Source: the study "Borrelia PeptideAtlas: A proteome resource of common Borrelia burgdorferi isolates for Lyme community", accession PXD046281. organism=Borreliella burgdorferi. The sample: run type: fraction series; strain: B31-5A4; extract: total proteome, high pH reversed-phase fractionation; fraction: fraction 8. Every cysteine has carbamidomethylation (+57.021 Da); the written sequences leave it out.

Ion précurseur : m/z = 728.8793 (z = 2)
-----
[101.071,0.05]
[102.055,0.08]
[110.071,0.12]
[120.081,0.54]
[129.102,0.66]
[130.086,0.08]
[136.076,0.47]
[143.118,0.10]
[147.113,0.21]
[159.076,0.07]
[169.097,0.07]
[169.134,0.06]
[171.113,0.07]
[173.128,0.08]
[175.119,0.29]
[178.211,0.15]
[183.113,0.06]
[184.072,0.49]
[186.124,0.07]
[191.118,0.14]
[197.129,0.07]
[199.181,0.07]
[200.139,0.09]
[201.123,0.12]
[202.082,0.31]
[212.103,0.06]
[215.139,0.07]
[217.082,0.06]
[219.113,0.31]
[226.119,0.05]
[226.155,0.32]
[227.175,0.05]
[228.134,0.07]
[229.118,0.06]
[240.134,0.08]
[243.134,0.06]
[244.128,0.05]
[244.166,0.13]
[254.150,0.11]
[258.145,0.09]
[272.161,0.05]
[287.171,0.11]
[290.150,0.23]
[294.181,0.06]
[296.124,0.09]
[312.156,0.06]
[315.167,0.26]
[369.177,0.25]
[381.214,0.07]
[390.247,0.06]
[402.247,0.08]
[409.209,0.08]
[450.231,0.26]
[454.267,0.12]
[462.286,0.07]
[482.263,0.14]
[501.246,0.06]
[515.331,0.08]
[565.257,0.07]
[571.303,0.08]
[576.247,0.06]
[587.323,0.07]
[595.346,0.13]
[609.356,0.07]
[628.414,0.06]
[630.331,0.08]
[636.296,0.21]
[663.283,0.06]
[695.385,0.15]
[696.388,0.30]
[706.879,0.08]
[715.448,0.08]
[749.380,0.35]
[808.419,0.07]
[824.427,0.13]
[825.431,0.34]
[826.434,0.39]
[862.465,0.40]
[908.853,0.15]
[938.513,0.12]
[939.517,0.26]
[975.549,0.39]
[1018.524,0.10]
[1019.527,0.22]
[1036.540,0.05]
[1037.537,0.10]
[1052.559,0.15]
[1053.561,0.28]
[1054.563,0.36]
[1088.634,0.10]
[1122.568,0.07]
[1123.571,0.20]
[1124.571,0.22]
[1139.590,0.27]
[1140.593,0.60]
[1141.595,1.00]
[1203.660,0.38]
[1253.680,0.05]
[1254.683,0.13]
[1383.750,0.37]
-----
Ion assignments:
175.119	y1
290.150	y2
315.167	b3
826.434	b7
939.517	b8
1052.559	b9
501.246	y4-NH3
1124.571	y9-H2O
1253.680	y10-NH3
808.419	b7-H2O
159.076	a2
287.171	a3
102.055	imm E
110.071	imm H
120.081	imm F
Peptide call: GEKLFNHLLDN[+0.9840]R
Estimated probability: 85%
Runners-up: GEKLFNHLLDNR picked at isotope +1 - 10%
Elemental formula: C64H101N19O20
Theoretical neutral mass: 1455.7470 Da
Precursor error: -2.0 ppm
Cleavages seen: 6 of 11